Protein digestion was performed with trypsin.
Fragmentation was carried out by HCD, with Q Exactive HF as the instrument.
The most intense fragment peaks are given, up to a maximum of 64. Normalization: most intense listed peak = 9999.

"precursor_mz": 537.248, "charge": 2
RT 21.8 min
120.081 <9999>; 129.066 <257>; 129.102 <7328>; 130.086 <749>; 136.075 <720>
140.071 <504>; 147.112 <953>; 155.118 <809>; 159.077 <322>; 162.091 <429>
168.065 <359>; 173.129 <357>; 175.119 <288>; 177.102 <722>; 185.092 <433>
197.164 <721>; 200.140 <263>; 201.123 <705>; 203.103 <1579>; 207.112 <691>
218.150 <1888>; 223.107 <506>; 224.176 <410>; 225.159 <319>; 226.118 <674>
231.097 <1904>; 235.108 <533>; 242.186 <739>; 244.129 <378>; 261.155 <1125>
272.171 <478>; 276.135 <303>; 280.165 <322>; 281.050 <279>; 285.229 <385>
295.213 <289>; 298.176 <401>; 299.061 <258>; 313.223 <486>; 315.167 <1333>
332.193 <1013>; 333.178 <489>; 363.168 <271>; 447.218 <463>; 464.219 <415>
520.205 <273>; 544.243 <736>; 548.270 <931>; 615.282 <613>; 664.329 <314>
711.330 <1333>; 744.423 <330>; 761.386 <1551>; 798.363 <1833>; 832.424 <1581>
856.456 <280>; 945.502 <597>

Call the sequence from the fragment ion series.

The precursor ion (m/z 537.248, charge 2+) has a neutral mass of 1072.481 Da.

The y series is read from the C-terminus and starts from water plus a proton (19.018):
y1 147.112: +128.094 = K
y2 261.155: +114.043 = N
y3 332.193: +71.038 = A
y4 447.218: +115.025 = D
y5 548.270: +101.052 = T
y6 711.330: +163.060 = Y
y7 798.363: +87.033 = S
Delta mass, final y ion to intact peptide (MH+): 275.13 = a mass that would fit F + Q, or K + M(+15.99)

The b ions, taken from the N-terminus, build up from a proton (1.007):
b 129.066: +128.059 = a mass that would fit Q, or A + G
b 276.135: +147.069 = F
b 363.168: +87.033 = S

Together the steps give {128.059}FSYTDANK, with each open stretch written as its mass.

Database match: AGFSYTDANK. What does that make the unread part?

- AG: calculated 128.059, observed 128.059
Peptide mass: 1072.483 Da (calculated).

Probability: 99%
Peak annotations:
147.112: y1+
261.155: y2+
332.193: y3+
447.218: y4+
548.270: y5+
711.330: y6+
798.363: y7+
129.066: b2+
276.135: b3+
363.168: b4+
129.102: y1-H2O+
130.086: y1-NH3+
244.129: y2-NH3+
315.167: y3-NH3+
464.219: y8-H2O++
207.112: int FS-CO
235.108: int FS
120.081: immonium F
136.075: immonium Y